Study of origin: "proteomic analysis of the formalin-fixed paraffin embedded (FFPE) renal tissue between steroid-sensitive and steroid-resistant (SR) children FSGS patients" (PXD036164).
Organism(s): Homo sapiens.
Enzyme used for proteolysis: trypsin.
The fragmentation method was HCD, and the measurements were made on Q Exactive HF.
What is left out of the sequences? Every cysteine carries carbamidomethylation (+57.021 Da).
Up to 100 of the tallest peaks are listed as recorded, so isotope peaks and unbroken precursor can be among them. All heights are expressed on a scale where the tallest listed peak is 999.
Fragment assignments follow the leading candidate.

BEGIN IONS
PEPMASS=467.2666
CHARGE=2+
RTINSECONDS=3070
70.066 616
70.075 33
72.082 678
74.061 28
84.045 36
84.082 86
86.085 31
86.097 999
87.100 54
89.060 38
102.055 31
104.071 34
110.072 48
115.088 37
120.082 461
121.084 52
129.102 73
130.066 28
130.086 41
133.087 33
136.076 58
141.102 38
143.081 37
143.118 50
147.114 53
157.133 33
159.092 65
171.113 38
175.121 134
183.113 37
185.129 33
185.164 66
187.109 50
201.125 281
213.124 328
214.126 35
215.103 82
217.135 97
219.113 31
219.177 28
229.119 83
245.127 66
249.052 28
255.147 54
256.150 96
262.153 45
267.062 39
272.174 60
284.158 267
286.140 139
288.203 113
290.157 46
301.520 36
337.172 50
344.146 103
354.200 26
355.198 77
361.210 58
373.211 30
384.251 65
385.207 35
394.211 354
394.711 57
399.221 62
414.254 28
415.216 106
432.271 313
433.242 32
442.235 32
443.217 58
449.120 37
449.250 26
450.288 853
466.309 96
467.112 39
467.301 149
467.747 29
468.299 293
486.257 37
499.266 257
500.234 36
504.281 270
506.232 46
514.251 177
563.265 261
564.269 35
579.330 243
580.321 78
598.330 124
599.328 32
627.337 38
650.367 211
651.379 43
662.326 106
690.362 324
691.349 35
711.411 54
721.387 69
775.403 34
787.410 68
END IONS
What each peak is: 175.121 y1+, 262.153 y2+, 579.330 y5+, 650.367 y6+, 721.387 y7+, 361.210 y7++, 213.124 b2+, 284.158 b3+, 355.198 b4+, 245.127 y2-NH3+, 414.254 y4-H2O+, 775.403 y8-NH3+, 185.129 a2+, 72.082 immonium V, 86.097 immonium L/I, 120.082 immonium F, 87.100 immonium L/I 13C, 121.084 immonium F 13C, 214.126 b2+ 13C
Leading candidate: (fo)-LAAAFAVSR
Posterior probability: 85%
Modifications: formylation on the N-terminus
Protein match: Trifunctional enzyme subunit beta, mitochondrial (HADHB, P55084)
Residues: 230-238
Taxon: Homo sapiens
Neutral mass: 932.519 Da
Order not fixed by the main ion series: L1-A2, F5-V7